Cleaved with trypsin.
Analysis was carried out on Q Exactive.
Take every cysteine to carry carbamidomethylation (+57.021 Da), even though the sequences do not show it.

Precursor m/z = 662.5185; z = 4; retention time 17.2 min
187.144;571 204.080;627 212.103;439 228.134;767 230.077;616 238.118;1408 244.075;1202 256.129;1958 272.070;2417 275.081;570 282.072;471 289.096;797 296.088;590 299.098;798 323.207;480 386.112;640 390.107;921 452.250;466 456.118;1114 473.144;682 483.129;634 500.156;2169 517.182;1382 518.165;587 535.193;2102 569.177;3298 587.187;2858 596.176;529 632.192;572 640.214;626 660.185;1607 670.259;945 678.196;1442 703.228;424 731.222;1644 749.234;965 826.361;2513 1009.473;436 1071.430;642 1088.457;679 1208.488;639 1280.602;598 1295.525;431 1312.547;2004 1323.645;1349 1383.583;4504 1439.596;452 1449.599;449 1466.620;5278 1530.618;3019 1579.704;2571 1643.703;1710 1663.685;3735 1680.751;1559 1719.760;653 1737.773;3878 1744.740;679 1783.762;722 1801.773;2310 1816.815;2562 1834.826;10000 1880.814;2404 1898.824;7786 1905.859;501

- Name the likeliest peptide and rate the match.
  QCDNCAPGTLM(ox)ASHFDRDYCGR (confidence 0.99)

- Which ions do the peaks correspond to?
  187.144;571[?] 204.080;627[?] 212.103;439[?] 228.134;767[?] 230.077;616[internal-DN] 238.118;1408[internal-PGT-H2O] 244.075;1202[?] 256.129;1958[internal-PGT] 272.070;2417[b2-NH3] 275.081;570[internal-NC] 282.072;471[?] 289.096;797[b2] 296.088;590[?] 299.098;798[?] 323.207;480[?] 386.112;640[b3-H2O] 390.107;921[internal-CDN] 452.250;466[?] 456.118;1114[?] 473.144;682[?] 483.129;634[?] 500.156;2169[b4-H2O] 517.182;1382[?] 518.165;587[b4] 535.193;2102[?] 569.177;3298[?] 587.187;2858[?] 596.176;529[?] 632.192;572[?] 640.214;626[?] 660.185;1607[b5-H2O] 670.259;945[y5] 678.196;1442[b5] 703.228;424[?] 731.222;1644[b6-H2O] 749.234;965[b6] 826.361;2513[y6] 1009.473;436[?] 1071.430;642[y8-NH3] 1088.457;679[y8] 1208.488;639[?] 1280.602;598[?] 1295.525;431[y10-NH3] 1312.547;2004[y10] 1323.645;1349[?] 1383.583;4504[y11] 1439.596;452[?] 1449.599;449[?] 1466.620;5278[y12-CH4SO] 1530.618;3019[y12] 1579.704;2571[y13-CH4SO] 1643.703;1710[y13] 1663.685;3735[?] 1680.751;1559[y14-CH4SO] 1719.760;653[?] 1737.773;3878[y15-CH4SO] 1744.740;679[y14] 1783.762;722[y15-H2O] 1801.773;2310[y15] 1816.815;2562[?] 1834.826;10000[y16-CH4SO] 1880.814;2404[y16-H2O] 1898.824;7786[y16] 1905.859;501[y17-CH4SO]

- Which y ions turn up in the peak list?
  y5, y6, y8, y10, y11, y12, y13, y14, y15 and y16.

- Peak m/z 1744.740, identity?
  The peak at m/z 1744.740 is assigned to y14, which represents the last 14 residues (TLMASHFDRDYCGR), charge 1+.

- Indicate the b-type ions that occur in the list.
  b2, b4, b5 and b6.